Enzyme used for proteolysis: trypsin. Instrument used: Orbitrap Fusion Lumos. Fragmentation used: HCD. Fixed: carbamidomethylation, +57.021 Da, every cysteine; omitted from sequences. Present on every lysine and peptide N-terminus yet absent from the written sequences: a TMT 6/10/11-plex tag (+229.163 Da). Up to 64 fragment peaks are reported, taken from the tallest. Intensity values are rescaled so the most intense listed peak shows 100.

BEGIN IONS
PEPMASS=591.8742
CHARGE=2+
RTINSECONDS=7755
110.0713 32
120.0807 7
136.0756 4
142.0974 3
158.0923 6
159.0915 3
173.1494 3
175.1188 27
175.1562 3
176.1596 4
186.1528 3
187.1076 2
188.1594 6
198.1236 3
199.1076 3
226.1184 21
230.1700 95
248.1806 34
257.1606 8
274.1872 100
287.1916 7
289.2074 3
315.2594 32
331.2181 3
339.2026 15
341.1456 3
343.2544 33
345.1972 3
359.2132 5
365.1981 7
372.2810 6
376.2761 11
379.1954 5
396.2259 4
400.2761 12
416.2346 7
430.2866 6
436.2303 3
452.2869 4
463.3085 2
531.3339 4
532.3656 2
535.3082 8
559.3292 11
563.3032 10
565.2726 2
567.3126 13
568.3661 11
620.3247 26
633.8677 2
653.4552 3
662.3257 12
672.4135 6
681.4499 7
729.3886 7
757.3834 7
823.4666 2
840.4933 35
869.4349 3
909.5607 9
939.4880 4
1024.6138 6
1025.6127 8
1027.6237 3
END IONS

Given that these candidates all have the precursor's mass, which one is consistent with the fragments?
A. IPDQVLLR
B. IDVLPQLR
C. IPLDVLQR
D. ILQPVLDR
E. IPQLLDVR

E
Matches among the b and y ions: 3 for A, 4 for B, 3 for C, 4 for D and 7 for E.

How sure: 0.99
Ion assignments: 158.0923 -> y1-NH3; 175.1188 -> y1; 230.1700 -> tag ion; 257.1606 -> y2-NH3; 274.1872 -> y2; 315.2594 -> a1; 339.2026 -> int(PQL); 343.2544 -> b1; 452.2869 -> int(PQLL); 567.3126 -> int(PQLLD); 568.3661 -> b3; 653.4552 -> a4; 681.4499 -> b4; 823.4666 -> y7-NH3; 840.4933 -> y7; 909.5607 -> b6